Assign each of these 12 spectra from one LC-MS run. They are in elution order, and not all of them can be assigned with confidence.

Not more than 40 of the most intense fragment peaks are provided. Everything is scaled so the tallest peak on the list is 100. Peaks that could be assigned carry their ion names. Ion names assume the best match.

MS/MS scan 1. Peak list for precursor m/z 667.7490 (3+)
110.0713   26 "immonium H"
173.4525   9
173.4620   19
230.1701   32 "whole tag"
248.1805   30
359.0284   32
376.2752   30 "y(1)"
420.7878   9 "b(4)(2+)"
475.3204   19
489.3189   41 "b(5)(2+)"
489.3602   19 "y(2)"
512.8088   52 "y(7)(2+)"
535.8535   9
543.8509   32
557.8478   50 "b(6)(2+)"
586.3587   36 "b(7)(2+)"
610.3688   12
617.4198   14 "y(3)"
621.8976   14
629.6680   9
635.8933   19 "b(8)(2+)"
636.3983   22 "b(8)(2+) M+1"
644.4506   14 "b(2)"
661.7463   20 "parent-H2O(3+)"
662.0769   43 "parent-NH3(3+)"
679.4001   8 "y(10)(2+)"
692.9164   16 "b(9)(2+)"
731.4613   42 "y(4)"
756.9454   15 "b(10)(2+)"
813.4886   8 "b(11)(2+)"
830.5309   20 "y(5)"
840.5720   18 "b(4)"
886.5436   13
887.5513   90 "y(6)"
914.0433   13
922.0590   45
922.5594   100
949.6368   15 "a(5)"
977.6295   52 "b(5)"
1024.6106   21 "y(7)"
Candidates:
1. (+229.16)-GK(+229.16)PVHHGVNQLK(+229.16): 99%
Calculated monoisotopic mass: 2000.2252 Da
Bond coverage: 9 of 11
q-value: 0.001
Residues the ladder does not order: G1-K2, P3-V4

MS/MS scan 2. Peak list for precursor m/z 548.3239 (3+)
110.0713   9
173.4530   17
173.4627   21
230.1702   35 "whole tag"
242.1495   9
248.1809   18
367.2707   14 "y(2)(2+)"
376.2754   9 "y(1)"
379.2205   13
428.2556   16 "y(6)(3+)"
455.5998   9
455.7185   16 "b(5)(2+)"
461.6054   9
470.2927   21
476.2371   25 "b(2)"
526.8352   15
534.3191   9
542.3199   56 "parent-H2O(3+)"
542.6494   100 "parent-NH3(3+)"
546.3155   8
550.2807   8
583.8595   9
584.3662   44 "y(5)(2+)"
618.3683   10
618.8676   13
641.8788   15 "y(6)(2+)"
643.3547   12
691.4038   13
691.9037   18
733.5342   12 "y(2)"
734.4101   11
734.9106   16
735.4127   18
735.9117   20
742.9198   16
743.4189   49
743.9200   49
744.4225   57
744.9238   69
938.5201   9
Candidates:
1. (+229.16)-MN(+0.98)RYDK(+229.16)K(+229.16): 95%
Calculated monoisotopic mass: 1641.9481 Da
Bond coverage: 4 of 6
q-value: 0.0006
Residues the ladder does not order: R3-D5

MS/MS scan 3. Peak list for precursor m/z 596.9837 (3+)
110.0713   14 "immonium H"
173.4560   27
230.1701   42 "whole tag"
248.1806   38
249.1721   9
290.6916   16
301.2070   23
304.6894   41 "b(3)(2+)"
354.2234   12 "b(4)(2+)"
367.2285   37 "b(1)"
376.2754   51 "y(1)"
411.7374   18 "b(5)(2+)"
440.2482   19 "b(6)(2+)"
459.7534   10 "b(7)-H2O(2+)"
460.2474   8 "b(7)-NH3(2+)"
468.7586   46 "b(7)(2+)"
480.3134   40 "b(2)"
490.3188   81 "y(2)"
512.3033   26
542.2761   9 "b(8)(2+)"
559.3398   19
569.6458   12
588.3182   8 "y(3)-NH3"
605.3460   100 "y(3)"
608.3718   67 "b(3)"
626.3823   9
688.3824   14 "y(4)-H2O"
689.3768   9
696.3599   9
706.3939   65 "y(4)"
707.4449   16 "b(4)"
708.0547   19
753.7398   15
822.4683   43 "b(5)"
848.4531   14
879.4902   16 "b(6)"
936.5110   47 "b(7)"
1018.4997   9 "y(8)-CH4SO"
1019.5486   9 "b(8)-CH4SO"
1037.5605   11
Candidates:
1. (+229.16)-HLQVDGGM(+15.99)TN(+0.98)NK(+229.16): 95%
Calculated monoisotopic mass: 1787.9242 Da
Bond coverage: 11 of 11
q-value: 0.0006
Residues the ladder does not order: none

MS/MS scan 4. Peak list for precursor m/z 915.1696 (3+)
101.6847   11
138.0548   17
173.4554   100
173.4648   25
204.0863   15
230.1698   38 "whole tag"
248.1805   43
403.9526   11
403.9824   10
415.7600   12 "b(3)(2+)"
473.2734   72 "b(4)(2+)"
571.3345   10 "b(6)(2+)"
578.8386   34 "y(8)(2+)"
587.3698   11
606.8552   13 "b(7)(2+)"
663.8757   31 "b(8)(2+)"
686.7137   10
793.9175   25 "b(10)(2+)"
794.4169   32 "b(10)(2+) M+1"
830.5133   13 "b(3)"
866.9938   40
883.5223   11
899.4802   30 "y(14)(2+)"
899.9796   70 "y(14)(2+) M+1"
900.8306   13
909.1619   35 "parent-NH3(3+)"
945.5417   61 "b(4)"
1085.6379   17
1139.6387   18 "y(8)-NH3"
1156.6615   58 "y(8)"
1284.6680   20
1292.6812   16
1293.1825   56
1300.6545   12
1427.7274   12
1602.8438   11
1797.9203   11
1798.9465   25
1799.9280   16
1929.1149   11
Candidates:
1. (+229.16)-QK(+229.16)DDPVANMEPVQGENK(+229.16)R with an M+1 precursor: 90%
Calculated monoisotopic mass: 2741.4739 Da
Bond coverage: 6 of 17
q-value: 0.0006
Residues the ladder does not order: Q1-D3, P5-V6, M9-E10, P11-R18

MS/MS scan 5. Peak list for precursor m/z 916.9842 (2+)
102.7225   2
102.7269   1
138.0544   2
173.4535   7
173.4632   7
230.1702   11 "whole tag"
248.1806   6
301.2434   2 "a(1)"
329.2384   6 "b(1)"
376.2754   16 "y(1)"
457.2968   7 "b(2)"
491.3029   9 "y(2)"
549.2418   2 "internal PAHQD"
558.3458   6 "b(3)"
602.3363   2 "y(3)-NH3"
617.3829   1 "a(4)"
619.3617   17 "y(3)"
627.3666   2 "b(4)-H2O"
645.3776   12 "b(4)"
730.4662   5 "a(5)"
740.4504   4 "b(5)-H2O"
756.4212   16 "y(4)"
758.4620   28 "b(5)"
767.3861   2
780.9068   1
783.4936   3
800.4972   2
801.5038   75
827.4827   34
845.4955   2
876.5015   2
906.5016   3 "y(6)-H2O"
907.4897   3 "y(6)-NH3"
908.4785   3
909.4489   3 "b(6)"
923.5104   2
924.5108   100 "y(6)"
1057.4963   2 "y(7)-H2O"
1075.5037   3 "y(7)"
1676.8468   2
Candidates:
1. (+229.16)-VQTSLC(+47.98)PAHQDK(+229.16): 90%
Calculated monoisotopic mass: 1831.9504 Da
Bond coverage: 10 of 11
Residues the ladder does not order: P7-A8

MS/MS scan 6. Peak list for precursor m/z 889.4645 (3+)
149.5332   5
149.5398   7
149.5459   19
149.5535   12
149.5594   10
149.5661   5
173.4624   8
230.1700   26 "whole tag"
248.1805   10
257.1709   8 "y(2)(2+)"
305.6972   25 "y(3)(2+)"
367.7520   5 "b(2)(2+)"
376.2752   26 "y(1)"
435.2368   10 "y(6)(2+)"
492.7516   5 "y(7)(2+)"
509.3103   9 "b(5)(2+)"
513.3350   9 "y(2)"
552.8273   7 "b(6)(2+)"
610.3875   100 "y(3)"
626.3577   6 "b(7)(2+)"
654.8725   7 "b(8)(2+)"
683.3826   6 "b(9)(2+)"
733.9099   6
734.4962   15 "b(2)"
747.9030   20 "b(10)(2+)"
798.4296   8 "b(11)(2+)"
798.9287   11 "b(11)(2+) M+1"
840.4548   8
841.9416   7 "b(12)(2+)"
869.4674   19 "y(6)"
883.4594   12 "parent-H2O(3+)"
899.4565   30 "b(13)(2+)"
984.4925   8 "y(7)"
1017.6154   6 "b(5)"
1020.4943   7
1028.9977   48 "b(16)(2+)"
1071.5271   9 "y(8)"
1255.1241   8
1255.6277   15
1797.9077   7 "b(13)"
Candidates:
1. (+229.16)-FK(+229.16)PGESFGGETSN(+0.98)SGDPHK(+229.16): 99%
Calculated monoisotopic mass: 2665.3592 Da
Bond coverage: 13 of 18
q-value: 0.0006
Residues the ladder does not order: F1-K2, P3-E5, S14-D16

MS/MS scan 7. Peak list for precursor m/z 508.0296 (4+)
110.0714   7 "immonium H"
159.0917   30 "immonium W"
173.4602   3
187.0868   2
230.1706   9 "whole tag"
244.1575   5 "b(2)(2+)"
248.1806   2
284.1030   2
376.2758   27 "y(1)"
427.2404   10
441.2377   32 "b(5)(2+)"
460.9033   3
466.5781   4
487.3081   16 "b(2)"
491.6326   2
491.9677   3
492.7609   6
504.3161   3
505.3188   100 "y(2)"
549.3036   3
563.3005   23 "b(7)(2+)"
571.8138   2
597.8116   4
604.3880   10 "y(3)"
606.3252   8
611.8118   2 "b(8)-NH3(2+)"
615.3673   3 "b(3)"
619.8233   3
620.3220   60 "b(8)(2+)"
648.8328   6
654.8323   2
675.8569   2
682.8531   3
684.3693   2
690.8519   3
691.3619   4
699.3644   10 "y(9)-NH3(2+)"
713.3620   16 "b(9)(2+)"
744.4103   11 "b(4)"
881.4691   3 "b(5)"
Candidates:
1. K(+229.16)EQEHMINWVEK(+229.16): 90%
2. (+229.16)-KEQEHMINWVEK(+229.16): 5%
Positional isomers that this scan does not fully resolve.
Calculated monoisotopic mass: 2028.0868 Da
Bond coverage: 9 of 11
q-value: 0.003
Residues the ladder does not order: K1-E2, M6-I7

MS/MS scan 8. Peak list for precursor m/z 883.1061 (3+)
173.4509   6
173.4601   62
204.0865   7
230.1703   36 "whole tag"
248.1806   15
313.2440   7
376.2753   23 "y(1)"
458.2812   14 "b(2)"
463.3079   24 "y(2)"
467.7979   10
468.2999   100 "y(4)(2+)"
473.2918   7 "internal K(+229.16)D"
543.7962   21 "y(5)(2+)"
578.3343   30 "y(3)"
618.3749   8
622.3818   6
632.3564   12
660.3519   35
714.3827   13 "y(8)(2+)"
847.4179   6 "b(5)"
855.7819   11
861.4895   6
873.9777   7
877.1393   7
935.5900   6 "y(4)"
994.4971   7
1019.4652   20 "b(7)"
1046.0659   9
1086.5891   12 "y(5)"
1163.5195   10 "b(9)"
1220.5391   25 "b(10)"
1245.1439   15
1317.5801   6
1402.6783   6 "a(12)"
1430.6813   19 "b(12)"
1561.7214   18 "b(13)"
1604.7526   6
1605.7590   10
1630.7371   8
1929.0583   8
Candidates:
1. (+229.16)-IDTC(+57.02)QGDSGGPLMC(+47.98)K(+229.16)DSK(+229.16): 90%
Calculated monoisotopic mass: 2646.2908 Da
Bond coverage: 11 of 17
Residues the ladder does not order: I1-D2, T3-Q5, G6-D7, S8-G9, P11-L12

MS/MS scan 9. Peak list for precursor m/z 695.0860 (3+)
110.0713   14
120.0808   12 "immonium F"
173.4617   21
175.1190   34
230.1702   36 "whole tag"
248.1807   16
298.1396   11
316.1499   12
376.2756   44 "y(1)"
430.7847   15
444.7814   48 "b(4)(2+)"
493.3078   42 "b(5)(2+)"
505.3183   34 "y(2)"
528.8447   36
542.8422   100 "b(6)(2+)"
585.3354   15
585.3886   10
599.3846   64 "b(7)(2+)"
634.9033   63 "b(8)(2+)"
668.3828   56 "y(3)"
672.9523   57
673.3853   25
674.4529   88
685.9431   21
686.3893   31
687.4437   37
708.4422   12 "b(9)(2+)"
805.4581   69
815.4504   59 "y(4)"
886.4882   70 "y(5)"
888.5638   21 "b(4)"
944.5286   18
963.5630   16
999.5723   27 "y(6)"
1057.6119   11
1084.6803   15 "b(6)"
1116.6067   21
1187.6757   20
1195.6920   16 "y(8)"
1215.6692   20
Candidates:
1. (+229.16)-K(+229.16)ATEPVIAFYEK(+229.16): 99%
Calculated monoisotopic mass: 2082.2334 Da
Bond coverage: 8 of 11
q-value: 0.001
Residues the ladder does not order: K1-E4

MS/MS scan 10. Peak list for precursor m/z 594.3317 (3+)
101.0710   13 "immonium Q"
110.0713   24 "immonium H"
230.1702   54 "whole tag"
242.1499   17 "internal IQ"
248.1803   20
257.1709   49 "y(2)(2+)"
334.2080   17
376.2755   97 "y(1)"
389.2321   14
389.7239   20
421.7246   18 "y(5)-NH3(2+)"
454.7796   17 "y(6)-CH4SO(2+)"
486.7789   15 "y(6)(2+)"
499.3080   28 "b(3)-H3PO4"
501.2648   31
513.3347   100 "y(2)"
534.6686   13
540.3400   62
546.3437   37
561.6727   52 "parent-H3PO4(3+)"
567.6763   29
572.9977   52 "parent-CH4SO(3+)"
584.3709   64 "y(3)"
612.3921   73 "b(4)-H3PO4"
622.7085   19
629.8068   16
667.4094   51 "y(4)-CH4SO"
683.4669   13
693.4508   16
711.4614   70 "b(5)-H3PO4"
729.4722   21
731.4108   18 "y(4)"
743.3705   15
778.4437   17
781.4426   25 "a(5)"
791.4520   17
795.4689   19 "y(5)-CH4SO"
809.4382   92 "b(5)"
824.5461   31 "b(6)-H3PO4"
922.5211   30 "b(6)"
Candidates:
1. (+229.16)-LSS(+79.97)LVIQM(+15.99)AHK(+229.16): 50%
2. (+229.16)-LS(+79.97)SLVIQM(+15.99)AHK(+229.16): 45%
Positional isomers that this scan does not fully resolve.

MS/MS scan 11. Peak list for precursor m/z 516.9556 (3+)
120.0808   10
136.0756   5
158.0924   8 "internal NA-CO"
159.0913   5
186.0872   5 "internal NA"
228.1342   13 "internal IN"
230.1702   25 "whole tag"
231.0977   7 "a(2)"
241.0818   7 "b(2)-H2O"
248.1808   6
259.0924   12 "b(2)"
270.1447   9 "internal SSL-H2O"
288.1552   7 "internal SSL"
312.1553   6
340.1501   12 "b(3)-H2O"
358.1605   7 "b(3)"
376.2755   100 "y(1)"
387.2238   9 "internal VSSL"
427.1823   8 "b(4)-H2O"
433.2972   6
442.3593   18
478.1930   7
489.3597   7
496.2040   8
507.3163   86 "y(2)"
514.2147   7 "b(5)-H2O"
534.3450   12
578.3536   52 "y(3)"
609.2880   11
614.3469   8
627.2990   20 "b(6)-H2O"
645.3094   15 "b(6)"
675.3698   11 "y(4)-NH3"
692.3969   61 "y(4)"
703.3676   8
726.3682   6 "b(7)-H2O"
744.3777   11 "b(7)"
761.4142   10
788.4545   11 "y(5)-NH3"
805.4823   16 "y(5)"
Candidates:
1. EEVSSLVINAMK(+229.16): 99%
Calculated monoisotopic mass: 1547.8432 Da
Bond coverage: 8 of 11
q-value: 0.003
Residues the ladder does not order: S4-L6

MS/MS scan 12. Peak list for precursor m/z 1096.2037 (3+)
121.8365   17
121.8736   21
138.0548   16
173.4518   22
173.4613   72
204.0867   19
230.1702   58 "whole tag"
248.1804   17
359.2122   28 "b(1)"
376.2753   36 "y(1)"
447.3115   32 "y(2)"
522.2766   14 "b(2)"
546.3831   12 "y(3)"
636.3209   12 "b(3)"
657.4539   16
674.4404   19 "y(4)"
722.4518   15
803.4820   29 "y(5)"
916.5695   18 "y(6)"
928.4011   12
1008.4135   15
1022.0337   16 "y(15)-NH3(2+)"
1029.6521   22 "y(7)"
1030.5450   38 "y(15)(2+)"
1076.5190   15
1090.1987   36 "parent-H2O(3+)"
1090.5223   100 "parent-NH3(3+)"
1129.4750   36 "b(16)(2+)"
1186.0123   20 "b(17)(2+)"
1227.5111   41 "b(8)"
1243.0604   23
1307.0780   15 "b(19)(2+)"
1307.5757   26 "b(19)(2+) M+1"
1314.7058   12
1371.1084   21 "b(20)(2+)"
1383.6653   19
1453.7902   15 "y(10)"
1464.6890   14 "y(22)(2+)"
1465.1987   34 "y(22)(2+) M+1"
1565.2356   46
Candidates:
1. (+229.16)-EYNTNTC(+57.02)DQNLNHC(+57.02)LELIEQVAK(+229.16), carrying a sodium ion in place of a proton (+21.982 Da) at an undetermined site: 90%

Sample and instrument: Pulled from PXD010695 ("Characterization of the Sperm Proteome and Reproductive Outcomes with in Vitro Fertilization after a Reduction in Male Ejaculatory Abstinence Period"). Source organism: Homo sapiens. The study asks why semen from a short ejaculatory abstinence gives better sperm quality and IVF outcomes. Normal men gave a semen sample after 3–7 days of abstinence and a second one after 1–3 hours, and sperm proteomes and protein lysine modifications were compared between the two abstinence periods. Conditions of this sample: material: sperm from semen; clinical group: normal. For digestion, trypsin was used. Fragment spectra were generated by HCD and measured on Orbitrap Fusion.